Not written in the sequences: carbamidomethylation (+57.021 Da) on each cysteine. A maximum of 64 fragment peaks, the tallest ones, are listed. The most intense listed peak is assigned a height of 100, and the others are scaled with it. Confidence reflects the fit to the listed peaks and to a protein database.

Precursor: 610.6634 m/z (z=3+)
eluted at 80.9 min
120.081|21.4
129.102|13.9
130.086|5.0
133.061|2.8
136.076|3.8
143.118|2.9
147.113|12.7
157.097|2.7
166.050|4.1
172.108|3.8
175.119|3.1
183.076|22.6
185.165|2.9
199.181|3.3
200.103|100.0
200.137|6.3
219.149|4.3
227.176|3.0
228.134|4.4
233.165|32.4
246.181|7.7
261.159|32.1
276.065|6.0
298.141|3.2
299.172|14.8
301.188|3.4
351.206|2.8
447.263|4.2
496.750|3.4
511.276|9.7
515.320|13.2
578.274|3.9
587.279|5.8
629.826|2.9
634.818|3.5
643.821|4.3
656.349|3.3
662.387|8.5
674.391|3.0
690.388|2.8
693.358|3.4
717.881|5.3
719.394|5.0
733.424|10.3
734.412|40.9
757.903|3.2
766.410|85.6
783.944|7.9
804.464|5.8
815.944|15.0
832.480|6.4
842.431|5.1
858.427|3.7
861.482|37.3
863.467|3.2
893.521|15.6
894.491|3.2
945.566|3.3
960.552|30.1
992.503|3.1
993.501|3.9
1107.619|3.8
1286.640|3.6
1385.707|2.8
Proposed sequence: AQVPGFRPGM[+15.9949]VPMSLVK
Confidence: leaning, 75%
Lower-ranked matches: AQVPGFRPGMVPM[+15.9949]SLVK - doubtful, 15%
Positional isomers that this scan does not fully resolve.
Fragment annotation (first sequence): 120.081 -> imm. F | 129.102 -> y1-H2O | 130.086 -> y1-NH3 | 147.113 -> y1 | 172.108 -> a2 | 183.076 -> b2-NH3 | 200.103 -> b2 | 228.134 -> int(QV) | 246.181 -> y2 | 299.172 -> b3 | 511.276 -> y14+++ | 674.391 -> y6 | 717.881 -> y13++ | 734.412 -> y14-CH4SO++ | 757.903 -> y14-NH3++ | 766.410 -> y14++ | 783.944 -> y15-CH4SO++ | 815.944 -> y15++ | 842.431 -> b16++
Probably co-isolated: IFVGAAFPATVK, charge 2, m/z 610.85; its peaks: 261.159 -> b2 | 515.320 -> y5 | 662.387 -> y6 | 733.424 -> y7 | 804.464 -> y8 | 861.482 -> y9 | 960.552 -> y10 | 1107.619 -> y11

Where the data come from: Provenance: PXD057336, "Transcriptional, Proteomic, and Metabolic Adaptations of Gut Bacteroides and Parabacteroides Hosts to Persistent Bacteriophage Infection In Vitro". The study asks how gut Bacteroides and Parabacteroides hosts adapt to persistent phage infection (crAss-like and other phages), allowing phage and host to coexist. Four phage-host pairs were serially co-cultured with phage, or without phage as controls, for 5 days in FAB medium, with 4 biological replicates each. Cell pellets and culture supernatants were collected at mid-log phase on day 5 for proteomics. The protein sample was treated with trypsin for digestion. The fragmentation method was HCD, and the measurements were made on Orbitrap Exploris 480.